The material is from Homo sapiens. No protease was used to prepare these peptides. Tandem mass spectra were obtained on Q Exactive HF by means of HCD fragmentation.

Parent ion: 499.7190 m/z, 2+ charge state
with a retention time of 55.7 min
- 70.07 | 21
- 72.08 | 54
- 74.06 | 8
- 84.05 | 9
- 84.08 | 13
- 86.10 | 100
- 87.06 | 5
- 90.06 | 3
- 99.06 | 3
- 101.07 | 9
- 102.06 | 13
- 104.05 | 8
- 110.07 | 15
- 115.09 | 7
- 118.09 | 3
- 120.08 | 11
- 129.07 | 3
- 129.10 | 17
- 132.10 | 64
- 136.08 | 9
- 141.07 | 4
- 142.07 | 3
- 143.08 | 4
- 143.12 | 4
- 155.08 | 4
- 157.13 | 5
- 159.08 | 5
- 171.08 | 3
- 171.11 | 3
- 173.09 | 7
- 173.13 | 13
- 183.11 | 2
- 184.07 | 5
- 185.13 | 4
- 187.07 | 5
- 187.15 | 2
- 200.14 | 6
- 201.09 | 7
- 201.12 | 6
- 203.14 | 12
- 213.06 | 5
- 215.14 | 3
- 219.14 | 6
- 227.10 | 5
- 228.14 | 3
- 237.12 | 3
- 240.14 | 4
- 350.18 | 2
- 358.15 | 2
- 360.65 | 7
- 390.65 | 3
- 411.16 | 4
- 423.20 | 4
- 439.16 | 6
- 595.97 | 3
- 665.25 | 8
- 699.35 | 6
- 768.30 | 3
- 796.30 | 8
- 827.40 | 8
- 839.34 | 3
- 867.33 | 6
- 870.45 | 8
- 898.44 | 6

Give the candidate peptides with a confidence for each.
GEDHPEMAL
Est. probability: 0.99

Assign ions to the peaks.
y1 +L = 132.10, y2 +A = 203.14, b2 +GE = 187.07, b4 +DH = 439.16, b6 +PE = 665.25, b7 +M = 796.30, b8 +A = 867.33, y2-H2O = 185.13, a2 = 159.08, a4 = 411.16, a7 = 768.30, a8 = 839.34, PE internal = 227.10, PEM internal = 358.15, imm(P) = 70.07, imm(E-H2O) = 84.05, imm(L/I) = 86.10, imm(E) = 102.06, imm(M) = 104.05, imm(H) = 110.07

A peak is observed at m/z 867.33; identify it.
m/z: 867.33 | Ion: b8 | Description: the first 8 residues (GEDHPEMA), charge 1+

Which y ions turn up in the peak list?
y1 and y2.

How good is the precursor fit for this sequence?
A theoretical m/z of 499.7160 puts the error at +6.0 ppm.